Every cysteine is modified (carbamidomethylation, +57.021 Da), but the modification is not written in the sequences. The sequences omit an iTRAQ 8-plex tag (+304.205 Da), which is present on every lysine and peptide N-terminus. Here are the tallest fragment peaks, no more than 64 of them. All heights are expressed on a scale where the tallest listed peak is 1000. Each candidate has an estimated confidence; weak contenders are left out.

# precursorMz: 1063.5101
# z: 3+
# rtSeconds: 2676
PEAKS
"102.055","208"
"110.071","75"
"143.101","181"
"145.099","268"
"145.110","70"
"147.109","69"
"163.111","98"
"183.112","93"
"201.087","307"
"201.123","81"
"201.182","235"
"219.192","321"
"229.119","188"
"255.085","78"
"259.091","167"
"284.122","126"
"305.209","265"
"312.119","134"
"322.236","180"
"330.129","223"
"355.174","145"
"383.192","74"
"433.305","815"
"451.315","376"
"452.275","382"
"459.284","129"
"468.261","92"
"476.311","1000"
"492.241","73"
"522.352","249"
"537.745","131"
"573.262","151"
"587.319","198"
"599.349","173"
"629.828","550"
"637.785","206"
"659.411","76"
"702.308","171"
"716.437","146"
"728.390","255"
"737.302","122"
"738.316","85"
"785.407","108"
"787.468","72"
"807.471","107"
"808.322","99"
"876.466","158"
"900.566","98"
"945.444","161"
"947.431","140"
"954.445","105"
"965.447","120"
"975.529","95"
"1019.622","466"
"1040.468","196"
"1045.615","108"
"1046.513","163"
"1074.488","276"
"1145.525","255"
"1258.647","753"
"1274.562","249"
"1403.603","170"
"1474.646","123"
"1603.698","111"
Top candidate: FFEGCEAEEAEVEVPGEVCGHAK (high, 99%)
Modifications: only the fixed ones; Molecular formula: C124[13C]14H210N34[15N]2O46S2; Bond coverage: 18 of 22; Species: Penaeus vannamei; Order not fixed by the main ion series: V12-V14, P15-E17
Matched peaks: 102.055 Imm-E, 110.071 Imm-H, 284.122 internal-PGE, 305.209 tag ion, 312.119 internal-EAE-H2O, 330.129 internal-EAE, 383.192 internal-EVPG, 433.305 y1-H2O, 451.315 y1, 452.275 b1, 522.352 y2, 599.349 b2, 629.828 y9 2+, 659.411 y3, 716.437 y4, 728.390 b3, 785.407 b4, 876.466 y5, 945.444 b5, 975.529 y6, 1074.488 b6, 1145.525 b7, 1258.647 y9, 1274.562 b8, 1403.603 b9, 1474.646 b10, 1603.698 b11

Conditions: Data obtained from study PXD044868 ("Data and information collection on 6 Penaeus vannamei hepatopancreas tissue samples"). The biological source of the sample is Penaeus vannamei. Hepatopancreas protein extraction, iTRAQ labelling of pooled subgroups (3 per group), LC-MS/MS on a Q Exactive HF. The sample: material: hepatopancreas; treatment: white spot syndrome virus infection; time: 12 h post infection. The peptides result from digestion with trypsin. The instrument was Q Exactive HF.